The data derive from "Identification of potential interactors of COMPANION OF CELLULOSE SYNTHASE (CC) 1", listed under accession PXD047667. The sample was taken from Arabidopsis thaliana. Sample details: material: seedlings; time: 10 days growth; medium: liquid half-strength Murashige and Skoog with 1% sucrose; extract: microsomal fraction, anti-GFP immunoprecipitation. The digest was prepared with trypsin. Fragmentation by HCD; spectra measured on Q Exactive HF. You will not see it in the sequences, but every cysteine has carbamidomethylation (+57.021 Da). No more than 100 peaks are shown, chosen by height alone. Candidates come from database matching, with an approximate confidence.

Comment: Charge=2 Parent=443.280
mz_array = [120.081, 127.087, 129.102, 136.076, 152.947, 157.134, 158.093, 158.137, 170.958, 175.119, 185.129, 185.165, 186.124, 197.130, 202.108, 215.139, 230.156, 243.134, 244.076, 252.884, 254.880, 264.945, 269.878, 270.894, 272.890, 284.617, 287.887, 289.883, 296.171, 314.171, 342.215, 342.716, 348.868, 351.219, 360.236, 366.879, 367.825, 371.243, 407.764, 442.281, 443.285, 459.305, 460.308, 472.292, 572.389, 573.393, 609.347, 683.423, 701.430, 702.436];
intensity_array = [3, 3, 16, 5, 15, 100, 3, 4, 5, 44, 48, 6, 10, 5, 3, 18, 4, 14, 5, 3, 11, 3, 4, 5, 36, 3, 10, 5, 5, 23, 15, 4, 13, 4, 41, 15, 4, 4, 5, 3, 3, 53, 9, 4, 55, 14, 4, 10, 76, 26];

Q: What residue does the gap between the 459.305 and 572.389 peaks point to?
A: Taking the difference yields 113.084, in agreement with leucine or isoleucine (L/I), residue mass 113.084.

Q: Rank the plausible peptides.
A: ALEIVGKR
Confidence: very high, 99%

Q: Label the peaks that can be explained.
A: 157.134: a2, 158.093: y1-NH3, 158.137: a2 isotope, 175.119: y1, 185.129: b2, 186.124: int(GK), 215.139: int(LE-CO), 230.156: y4++, 243.134: int(LE), 314.171: b3, 342.215: y6-H2O++, 342.716: y6-H2O++ isotope, 351.219: y6++, 360.236: y3, 407.764: y7++, 459.305: y4, 460.308: y4 isotope, 572.389: y5, 573.393: y5 isotope, 683.423: y6-H2O, 701.430: y6, 702.436: y6 isotope

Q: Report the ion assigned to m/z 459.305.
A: The ion y4 accounts for m/z 459.305: the last 4 residues (VGKR), charge 1+.

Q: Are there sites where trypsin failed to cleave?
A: Yes, 1; the enzyme did not cut after K7.

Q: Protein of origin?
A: 26S proteasome non-ATPase regulatory subunit 4 homolog (RPN10, P55034), residues 124 to 131 (shared; other genes: 1).